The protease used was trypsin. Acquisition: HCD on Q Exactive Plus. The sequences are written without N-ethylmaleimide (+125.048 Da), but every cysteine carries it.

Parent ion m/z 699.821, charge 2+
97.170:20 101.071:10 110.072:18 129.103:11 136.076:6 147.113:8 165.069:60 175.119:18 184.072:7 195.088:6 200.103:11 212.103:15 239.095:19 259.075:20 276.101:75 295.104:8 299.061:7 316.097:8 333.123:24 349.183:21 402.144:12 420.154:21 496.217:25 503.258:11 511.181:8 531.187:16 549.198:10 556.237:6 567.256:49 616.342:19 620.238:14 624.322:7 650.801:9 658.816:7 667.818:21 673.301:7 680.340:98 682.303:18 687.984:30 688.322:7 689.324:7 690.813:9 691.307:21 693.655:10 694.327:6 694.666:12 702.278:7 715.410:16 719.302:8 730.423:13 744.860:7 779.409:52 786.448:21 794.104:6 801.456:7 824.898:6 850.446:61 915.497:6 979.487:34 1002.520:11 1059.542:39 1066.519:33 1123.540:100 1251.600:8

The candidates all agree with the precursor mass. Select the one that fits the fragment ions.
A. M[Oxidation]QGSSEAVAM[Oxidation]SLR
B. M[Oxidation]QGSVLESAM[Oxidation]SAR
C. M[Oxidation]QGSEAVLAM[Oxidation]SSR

C
b and y ions matched in the spectrum: 8 for A, 8 for B and 17 for C.

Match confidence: secure
Ions assigned: y(1) = 175.12, y(3) = 349.18, y(4) = 496.22, y(5) = 567.26, y(6) = 680.34, y(7) = 779.41, y(8) = 850.45, y(9) = 979.49, y(10) = 1066.52, y(11) = 1123.54, y(12) = 1251.60, b(2) = 276.10, b(3) = 333.12, b(4) = 420.15, b(5) = 549.20, b(6) = 620.24, b(7) = 719.30, y(5)-CH4SO = 503.26, y(6)-CH4SO = 616.34, y(7)-CH4SO = 715.41, y(8)-CH4SO = 786.45, y(10)-CH4SO = 1002.52, y(11)-CH4SO = 1059.54, b(2)-CH4SO = 212.10, b(2)-NH3 = 259.08, b(3)-NH3 = 316.10, b(4)-H2O = 402.14, b(5)-H2O = 531.19, b(6)-CH4SO = 556.24, b(7)-NH3 = 702.28, p-CH4SO(2+) = 667.82, p-H2O(2+) = 690.81, p-NH3(2+) = 691.31, immonium Q = 101.07